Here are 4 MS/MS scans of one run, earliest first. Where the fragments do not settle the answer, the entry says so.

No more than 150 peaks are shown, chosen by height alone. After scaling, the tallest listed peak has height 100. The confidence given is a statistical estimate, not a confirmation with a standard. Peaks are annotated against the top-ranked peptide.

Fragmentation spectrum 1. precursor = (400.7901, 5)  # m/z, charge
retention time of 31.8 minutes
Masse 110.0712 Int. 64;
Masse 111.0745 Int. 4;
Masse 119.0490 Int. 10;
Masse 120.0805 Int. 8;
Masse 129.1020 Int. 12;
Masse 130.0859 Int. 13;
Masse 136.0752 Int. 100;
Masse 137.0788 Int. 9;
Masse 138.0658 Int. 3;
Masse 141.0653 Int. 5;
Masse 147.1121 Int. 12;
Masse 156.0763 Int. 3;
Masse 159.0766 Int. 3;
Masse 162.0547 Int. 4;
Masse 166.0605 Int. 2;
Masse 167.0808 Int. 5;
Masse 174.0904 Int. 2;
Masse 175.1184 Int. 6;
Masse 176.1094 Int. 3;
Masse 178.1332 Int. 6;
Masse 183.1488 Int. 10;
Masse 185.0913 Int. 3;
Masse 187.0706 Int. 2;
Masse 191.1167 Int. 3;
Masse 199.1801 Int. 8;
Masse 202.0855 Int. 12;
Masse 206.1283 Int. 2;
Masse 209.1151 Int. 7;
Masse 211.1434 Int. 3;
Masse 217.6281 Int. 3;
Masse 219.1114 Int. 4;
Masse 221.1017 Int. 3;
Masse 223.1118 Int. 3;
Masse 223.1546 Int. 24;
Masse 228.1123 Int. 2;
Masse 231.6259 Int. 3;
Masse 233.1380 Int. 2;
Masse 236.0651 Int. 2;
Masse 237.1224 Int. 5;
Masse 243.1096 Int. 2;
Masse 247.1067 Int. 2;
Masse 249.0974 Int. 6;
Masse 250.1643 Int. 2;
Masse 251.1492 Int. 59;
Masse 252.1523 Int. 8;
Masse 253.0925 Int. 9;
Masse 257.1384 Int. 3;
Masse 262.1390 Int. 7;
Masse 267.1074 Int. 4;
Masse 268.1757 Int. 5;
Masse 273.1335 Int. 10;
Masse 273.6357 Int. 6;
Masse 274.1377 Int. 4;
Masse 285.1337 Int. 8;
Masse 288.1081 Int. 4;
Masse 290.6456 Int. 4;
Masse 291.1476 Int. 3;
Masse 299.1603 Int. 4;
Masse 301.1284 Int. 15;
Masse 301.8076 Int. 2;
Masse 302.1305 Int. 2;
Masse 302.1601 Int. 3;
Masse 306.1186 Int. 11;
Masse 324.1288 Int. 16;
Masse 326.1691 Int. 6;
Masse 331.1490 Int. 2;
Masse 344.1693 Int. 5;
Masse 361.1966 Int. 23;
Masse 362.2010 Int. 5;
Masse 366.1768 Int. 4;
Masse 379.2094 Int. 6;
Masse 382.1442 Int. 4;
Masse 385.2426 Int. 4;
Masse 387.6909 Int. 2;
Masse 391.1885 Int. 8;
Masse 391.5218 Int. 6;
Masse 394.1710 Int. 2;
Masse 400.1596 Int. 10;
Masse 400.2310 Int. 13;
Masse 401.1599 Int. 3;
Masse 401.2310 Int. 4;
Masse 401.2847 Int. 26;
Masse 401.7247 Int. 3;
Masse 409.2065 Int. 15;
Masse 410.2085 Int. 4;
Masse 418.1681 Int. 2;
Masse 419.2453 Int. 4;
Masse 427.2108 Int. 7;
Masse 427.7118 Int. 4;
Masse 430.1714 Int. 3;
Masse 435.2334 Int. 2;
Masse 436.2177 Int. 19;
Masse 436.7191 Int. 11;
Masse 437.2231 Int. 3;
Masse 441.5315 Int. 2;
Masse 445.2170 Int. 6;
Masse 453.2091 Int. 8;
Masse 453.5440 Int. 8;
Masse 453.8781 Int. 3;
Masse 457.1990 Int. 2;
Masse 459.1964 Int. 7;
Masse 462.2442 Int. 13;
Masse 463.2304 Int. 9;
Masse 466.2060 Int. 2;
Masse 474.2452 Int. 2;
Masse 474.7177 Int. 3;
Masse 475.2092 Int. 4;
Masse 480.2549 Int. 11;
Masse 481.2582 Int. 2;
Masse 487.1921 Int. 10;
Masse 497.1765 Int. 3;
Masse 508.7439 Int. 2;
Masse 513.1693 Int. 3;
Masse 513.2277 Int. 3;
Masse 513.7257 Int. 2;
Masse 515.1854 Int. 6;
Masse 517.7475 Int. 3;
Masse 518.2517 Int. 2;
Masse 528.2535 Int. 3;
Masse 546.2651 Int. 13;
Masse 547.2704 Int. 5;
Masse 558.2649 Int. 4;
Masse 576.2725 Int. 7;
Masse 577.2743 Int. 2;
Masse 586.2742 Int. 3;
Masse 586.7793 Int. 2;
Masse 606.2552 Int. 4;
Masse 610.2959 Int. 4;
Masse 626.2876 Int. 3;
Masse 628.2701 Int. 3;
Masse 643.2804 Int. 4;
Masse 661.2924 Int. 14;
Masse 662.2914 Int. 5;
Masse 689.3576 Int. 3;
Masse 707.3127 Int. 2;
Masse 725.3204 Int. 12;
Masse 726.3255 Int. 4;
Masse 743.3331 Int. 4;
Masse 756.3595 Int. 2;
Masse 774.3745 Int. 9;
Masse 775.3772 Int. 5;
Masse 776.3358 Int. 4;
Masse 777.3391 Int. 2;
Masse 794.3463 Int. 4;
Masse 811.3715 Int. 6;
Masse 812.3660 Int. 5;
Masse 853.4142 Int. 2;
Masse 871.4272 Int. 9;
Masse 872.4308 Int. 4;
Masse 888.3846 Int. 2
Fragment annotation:
| m/z | ion |
|---|---|
| 147.1121 | y(1)+ +K |
| 262.1390 | y(2)+ +D |
| 409.2065 | y(3)+ +F |
| 546.2651 | y(4)+ +H |
| 661.2924 | y(5)+ +D |
| 331.1490 | y(5)++ |
| 221.1017 | y(5)+++ |
| 774.3745 | y(6)+ +L |
| 387.6909 | y(6)++ |
| 871.4272 | y(7)+ +P |
| 436.2177 | y(7)++ |
| 517.7475 | y(8)++ +Y |
| 586.2742 | y(9)++ +H |
| 391.1885 | y(9)+++ |
| 453.2091 | y(11)+++ +GE |
| 811.3715 | y(13)++ +TY |
| 251.1492 | b(2)+ +HL |
| 379.2094 | b(3)+ +Q |
| 480.2549 | b(4)+ +T |
| 129.1020 | y(1)-H2O+ |
| 130.0859 | y(1)-NH3+ |
| 528.2535 | y(4)-H2O+ |
| 643.2804 | y(5)-H2O+ |
| 756.3595 | y(6)-H2O+ |
| 853.4142 | y(7)-H2O+ |
| 427.2108 | y(7)-H2O++ |
| 508.7439 | y(8)-H2O++ |
| 233.1380 | b(2)-H2O+ |
| 361.1966 | b(3)-H2O+ |
| 462.2442 | b(4)-H2O+ |
| 463.2304 | b(4)-NH3+ |
| 231.6259 | b(4)-H2O++ |
| 626.2876 | b(5)-NH3+ |
| 474.7177 | b(8)-H2O++ |
| 475.2092 | b(8)-NH3++ |
| 223.1546 | a(2)+ |
| 159.0766 | GE-CO internal |
| 183.1488 | PL-CO internal |
| 187.0706 | GE internal |
| 211.1434 | PL internal |
| 249.0974 | EH-H2O internal |
| 253.0925 | DH internal |
| 257.1384 | HF-CO internal |
| 267.1074 | EH internal |
| 273.1335 | HY-CO internal |
| 285.1337 | HF internal |
| 301.1284 | HY internal |
| 306.1186 | GEH-H2O internal |
| 324.1288 | GEH internal |
| 326.1691 | PLD internal |
| 366.1768 | LDH internal |
| 400.1596 | DHF internal |
| 430.1714 | EHY internal |
| 487.1921 | YGEH internal |
| 515.1854 | DHFD internal |
| 610.2959 | PLDHF internal |
| 725.3204 | PLDHFD internal |
| 110.0712 | imm(H) |
| 120.0805 | imm(F) |
| 136.0752 | imm(Y) |
| 111.0745 | imm(H) isotope |
| 137.0788 | imm(Y) isotope |
| 252.1523 | b(2)+ isotope |
| 274.1377 | HY-CO internal isotope |
| 302.1305 | HY internal isotope |
| 362.2010 | b(3)-H2O+ isotope |
| 391.5218 | y(9)+++ isotope |
| 401.1599 | DHF internal isotope |
| 410.2085 | y(3)+ isotope |
| 427.7118 | y(7)-H2O++ isotope |
| 436.7191 | y(7)++ isotope |
| 437.2231 | y(7)++ 2nd isotope |
| 453.5440 | y(11)+++ isotope |
| 453.8781 | y(11)+++ 2nd isotope |
| 481.2582 | b(4)+ isotope |
| 518.2517 | y(8)++ isotope |
| 547.2704 | y(4)+ isotope |
| 586.7793 | y(9)++ isotope |
| 662.2914 | y(5)+ isotope |
| 726.3255 | PLDHFD internal isotope |
| 775.3772 | y(6)+ isotope |
| 872.4308 | y(7)+ isotope |
Peptide candidates:
- HLQTYGEHYPLDHFDK: 0.99
Formula: C92H126N24O27
Theoretical neutral mass: 1998.9224 Da
Matched intensity: 73%
Measured neutral mass: 1998.914 Da

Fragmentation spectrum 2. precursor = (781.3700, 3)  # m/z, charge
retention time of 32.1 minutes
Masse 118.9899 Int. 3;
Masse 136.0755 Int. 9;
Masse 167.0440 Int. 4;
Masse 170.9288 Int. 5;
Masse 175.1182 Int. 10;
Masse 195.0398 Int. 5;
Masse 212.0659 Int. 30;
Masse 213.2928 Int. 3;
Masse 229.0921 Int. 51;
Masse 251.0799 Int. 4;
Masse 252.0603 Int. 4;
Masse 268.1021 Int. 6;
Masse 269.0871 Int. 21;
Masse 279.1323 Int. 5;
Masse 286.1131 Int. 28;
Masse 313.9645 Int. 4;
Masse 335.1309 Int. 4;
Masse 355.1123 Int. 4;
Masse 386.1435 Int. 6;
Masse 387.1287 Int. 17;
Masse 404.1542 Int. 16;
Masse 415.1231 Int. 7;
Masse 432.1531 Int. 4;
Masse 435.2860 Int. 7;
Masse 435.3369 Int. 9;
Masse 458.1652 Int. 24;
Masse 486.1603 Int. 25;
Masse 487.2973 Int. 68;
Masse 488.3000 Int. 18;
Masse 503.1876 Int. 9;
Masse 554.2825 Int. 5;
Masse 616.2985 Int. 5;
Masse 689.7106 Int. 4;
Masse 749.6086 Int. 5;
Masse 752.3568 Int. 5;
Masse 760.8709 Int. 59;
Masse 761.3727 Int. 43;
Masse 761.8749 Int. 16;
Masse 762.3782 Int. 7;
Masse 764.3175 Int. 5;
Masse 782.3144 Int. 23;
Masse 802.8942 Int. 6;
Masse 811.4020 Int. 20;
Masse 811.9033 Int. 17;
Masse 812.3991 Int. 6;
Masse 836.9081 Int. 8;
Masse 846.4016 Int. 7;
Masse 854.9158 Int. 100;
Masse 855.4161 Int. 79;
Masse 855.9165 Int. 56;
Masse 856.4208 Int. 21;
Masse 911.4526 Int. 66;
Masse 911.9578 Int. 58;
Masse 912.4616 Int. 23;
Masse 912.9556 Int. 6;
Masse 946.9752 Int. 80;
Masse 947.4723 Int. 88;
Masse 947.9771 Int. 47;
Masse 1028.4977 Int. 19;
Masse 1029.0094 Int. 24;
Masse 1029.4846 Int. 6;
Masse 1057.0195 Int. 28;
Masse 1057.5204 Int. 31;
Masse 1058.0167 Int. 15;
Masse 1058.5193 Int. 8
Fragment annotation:
| m/z | ion |
|---|---|
| 175.1182 | y(1)+ +R |
| 487.2973 | y(5)+ |
| 760.8709 | y(14)++ |
| 811.4020 | y(15)++ +T |
| 854.9158 | y(16)++ +S |
| 911.4526 | y(17)++ +I |
| 946.9752 | y(18)++ +A |
| 1028.4977 | y(19)++ +Y |
| 1057.0195 | y(20)++ +G |
| 229.0921 | b(2)+ +NN |
| 286.1131 | b(3)+ +G |
| 752.3568 | y(14)-NH3++ |
| 802.8942 | y(15)-NH3++ |
| 846.4016 | y(16)-NH3++ |
| 212.0659 | b(2)-NH3+ |
| 268.1021 | b(3)-H2O+ |
| 269.0871 | b(3)-NH3+ |
| 432.1531 | b(4)-NH3+ |
| 503.1876 | b(5)-NH3+ |
| 335.1309 | NGY internal |
| 136.0755 | imm(Y) |
| 488.3000 | y(5)+ isotope |
| 761.3727 | y(14)++ isotope |
| 761.8749 | y(14)++ 2nd isotope |
| 762.3782 | y(14)++ 3rd isotope |
| 811.9033 | y(15)++ isotope |
| 812.3991 | y(15)++ 2nd isotope |
| 855.4161 | y(16)++ isotope |
| 855.9165 | y(16)++ 2nd isotope |
| 856.4208 | y(16)++ 3rd isotope |
| 911.9578 | y(17)++ isotope |
| 912.4616 | y(17)++ 2nd isotope |
| 912.9556 | y(17)++ 3rd isotope |
| 947.4723 | y(18)++ isotope |
| 947.9771 | y(18)++ 2nd isotope |
| 1057.5204 | y(20)++ isotope |
| 1058.0167 | y(20)++ 2nd isotope |
| 1058.5193 | y(20)++ 3rd isotope |
Peptide candidates:
- NNGYAISTPTSEQYRGDGIAAR picked at isotope +1: 0.90
Formula: C98H153N31O36
Theoretical neutral mass: 2340.1095 Da
Matched intensity: 83%
Measured neutral mass: 2341.088 Da (M+1 peak)

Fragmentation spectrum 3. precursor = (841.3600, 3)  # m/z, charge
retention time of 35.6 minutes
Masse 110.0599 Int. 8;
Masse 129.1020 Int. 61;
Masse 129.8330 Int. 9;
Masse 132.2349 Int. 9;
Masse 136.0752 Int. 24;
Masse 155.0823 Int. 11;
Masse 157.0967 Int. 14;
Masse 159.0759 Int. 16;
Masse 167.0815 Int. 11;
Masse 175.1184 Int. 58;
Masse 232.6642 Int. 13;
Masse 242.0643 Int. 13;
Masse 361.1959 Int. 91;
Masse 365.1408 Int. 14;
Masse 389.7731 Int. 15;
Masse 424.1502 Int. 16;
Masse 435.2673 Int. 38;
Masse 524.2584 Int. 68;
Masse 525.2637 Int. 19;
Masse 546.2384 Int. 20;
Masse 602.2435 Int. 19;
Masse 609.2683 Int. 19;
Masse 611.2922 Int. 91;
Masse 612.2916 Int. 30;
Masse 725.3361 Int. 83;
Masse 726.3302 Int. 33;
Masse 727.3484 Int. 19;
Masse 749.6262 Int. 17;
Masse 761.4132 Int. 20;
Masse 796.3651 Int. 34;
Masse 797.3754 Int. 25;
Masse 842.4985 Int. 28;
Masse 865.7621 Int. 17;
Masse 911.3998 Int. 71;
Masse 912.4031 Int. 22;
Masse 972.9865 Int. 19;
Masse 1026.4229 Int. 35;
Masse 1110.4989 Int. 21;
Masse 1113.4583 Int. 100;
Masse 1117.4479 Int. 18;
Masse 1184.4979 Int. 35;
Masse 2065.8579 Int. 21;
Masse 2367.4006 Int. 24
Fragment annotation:
| m/z | ion |
|---|---|
| 175.1184 | y(1)+ +R |
| 361.1959 | y(2)+ +W |
| 524.2584 | y(3)+ +Y |
| 611.2922 | y(4)+ +S |
| 725.3361 | y(5)+ +N |
| 796.3651 | y(6)+ +A |
| 911.3998 | y(7)+ +D |
| 1026.4229 | y(8)+ +D |
| 1113.4583 | y(9)+ +S |
| 1184.4979 | y(10)+ +A |
| 365.1408 | b(4)+ |
| 129.1020 | GV-CO internal |
| 157.0967 | GV internal |
| 159.0759 | TG internal |
| 136.0752 | imm(Y) |
| 525.2637 | y(3)+ isotope |
| 612.2916 | y(4)+ isotope |
| 797.3754 | y(6)+ isotope |
| 912.4031 | y(7)+ isotope |
Peptide candidates:
- YGSGSGQQSVTGVEASDDANSYWR picked at isotope +1: 0.35
- YGSGSGQQ(deam)SVTGVEASDDANSYWR: 0.25
- YGSGSGQ(deam)QSVTGVEASDDANSYWR: 0.25
Measured neutral mass: 2521.058 Da (M+1 peak)

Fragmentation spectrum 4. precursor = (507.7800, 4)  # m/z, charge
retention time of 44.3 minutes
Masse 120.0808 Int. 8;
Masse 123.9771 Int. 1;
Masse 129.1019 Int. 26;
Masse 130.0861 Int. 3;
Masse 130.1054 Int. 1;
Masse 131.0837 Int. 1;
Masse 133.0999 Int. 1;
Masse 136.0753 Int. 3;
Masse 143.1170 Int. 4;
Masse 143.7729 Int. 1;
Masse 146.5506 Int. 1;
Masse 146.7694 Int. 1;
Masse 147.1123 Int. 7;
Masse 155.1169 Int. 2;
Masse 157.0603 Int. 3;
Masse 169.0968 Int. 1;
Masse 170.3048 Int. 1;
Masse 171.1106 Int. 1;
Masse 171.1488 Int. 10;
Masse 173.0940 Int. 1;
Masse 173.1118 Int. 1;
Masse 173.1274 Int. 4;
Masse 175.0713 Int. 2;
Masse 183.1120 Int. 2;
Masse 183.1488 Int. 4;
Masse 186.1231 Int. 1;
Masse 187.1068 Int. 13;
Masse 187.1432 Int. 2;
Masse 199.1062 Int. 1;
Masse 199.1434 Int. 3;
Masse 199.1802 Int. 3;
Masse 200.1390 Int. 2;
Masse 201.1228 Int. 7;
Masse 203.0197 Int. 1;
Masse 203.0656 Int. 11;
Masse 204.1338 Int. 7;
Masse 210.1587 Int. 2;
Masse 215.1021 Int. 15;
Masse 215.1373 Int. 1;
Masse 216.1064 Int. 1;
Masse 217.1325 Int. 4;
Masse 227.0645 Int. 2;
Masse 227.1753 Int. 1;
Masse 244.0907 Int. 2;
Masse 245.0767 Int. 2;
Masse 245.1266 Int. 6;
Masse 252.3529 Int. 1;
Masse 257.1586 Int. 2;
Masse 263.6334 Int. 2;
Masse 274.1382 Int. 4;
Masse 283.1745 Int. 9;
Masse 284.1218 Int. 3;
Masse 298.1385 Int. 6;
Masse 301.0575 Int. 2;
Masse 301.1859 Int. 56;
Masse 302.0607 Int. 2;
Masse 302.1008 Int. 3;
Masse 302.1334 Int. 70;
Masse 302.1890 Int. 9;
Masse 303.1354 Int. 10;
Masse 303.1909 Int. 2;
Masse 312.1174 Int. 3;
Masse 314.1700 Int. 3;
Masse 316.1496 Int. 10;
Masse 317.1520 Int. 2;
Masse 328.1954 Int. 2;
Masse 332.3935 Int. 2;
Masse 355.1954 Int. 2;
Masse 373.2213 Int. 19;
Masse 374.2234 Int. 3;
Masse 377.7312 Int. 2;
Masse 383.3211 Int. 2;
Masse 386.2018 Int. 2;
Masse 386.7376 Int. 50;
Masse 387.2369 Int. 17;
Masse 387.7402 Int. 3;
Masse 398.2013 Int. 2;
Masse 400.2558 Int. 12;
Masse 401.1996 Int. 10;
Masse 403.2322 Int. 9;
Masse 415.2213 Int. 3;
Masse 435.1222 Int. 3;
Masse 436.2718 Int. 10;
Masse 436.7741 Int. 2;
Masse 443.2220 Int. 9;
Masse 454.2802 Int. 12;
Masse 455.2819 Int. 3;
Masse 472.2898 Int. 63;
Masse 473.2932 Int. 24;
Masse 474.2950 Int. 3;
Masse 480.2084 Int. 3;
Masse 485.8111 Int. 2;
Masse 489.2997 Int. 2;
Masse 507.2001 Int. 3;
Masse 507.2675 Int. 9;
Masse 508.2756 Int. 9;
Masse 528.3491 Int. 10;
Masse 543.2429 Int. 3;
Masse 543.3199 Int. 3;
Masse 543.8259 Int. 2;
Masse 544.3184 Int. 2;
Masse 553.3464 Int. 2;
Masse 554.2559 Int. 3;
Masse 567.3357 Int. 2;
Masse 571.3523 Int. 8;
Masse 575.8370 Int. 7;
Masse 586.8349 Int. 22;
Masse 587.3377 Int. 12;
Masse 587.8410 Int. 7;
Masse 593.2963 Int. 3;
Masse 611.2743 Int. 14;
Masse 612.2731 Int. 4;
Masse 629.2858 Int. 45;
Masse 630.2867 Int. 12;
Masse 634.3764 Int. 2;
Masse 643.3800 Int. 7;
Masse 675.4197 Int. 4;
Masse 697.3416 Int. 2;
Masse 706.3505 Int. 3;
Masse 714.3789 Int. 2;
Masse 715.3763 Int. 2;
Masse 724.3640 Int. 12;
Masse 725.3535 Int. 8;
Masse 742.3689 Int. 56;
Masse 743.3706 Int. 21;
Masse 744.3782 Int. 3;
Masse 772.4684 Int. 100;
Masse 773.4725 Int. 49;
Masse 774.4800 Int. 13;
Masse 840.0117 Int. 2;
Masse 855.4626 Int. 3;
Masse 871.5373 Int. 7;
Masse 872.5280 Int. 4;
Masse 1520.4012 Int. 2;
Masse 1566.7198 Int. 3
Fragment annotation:
| m/z | ion |
|---|---|
| 147.1123 | y(1)+ +K |
| 204.1338 | y(2)+ +G |
| 301.1859 | y(3)+ +P |
| 400.2558 | y(4)+ +V |
| 528.3491 | y(5)+ +K |
| 675.4197 | y(6)+ +F |
| 772.4684 | y(7)+ +P |
| 386.7376 | y(7)++ |
| 871.5373 | y(8)+ +V |
| 436.2718 | y(8)++ |
| 485.8111 | y(9)++ +V |
| 543.3199 | y(10)++ +D |
| 586.8349 | y(11)++ +S |
| 643.3800 | y(12)++ +L |
| 200.1390 | b(2)+ +KA |
| 328.1954 | b(3)+ +Q |
| 443.2220 | b(4)+ +D |
| 629.2858 | b(6)+ +EG |
| 742.3689 | b(7)+ +L |
| 855.4626 | b(8)+ +L |
| 129.1019 | y(1)-H2O+ |
| 130.0861 | y(1)-NH3+ |
| 186.1231 | y(2)-H2O+ |
| 187.1068 | y(2)-NH3+ |
| 283.1745 | y(3)-H2O+ |
| 634.3764 | y(12)-H2O++ |
| 183.1120 | b(2)-NH3+ |
| 554.2559 | b(5)-H2O+ |
| 611.2743 | b(6)-H2O+ |
| 724.3640 | b(7)-H2O+ |
| 714.3789 | a(7)+ |
| 143.1170 | GL-CO internal |
| 171.1106 | GL internal |
| 171.1488 | VV-CO internal |
| 173.1274 | LS-CO internal |
| 175.0713 | SD-CO internal |
| 199.1434 | VV internal |
| 199.1802 | LL-CO internal |
| 201.1228 | LS internal |
| 203.0656 | SD internal |
| 215.1021 | DV internal |
| 217.1325 | PF-CO internal |
| 227.0645 | DE-H2O internal |
| 227.1753 | LL internal |
| 244.0907 | QD internal |
| 245.0767 | DE internal |
| 245.1266 | PF internal |
| 284.1218 | SDV-H2O internal |
| 298.1385 | LSD-H2O internal |
| 302.1334 | SDV internal |
| 314.1700 | DVV internal |
| 316.1496 | LSD internal |
| 373.2213 | PFK internal |
| 401.1996 | SDVV internal |
| 472.2898 | VPFK internal |
| 120.0808 | imm(F) |
| 130.1054 | y(1)-H2O+ isotope |
| 216.1064 | DV internal isotope |
| 303.1354 | SDV internal isotope |
| 317.1520 | LSD internal isotope |
| 374.2234 | PFK internal isotope |
| 387.2369 | y(7)++ isotope |
| 387.7402 | y(7)++ 2nd isotope |
| 436.7741 | y(8)++ isotope |
| 473.2932 | VPFK internal isotope |
| 474.2950 | VPFK internal 2nd isotope |
| 543.8259 | y(10)++ isotope |
| 587.3377 | y(11)++ isotope |
| 587.8410 | y(11)++ 2nd isotope |
| 612.2731 | b(6)-H2O+ isotope |
| 630.2867 | b(6)+ isotope |
| 715.3763 | a(7)+ isotope |
| 743.3706 | b(7)+ isotope |
| 744.3782 | b(7)+ 2nd isotope |
| 773.4725 | y(7)+ isotope |
| 774.4800 | y(7)+ 2nd isotope |
Peptide candidates:
- KAQDEGLLSDVVPFKVPGK picked at isotope +1: 0.90
Formula: C92H151N23O28
Theoretical neutral mass: 2026.1099 Da
Matched intensity: 84%
Measured neutral mass: 2027.091 Da (M+1 peak)

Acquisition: The sample was sourced from Homo sapiens. Proteolytic enzyme: trypsin. Fragmentation mode: HCD.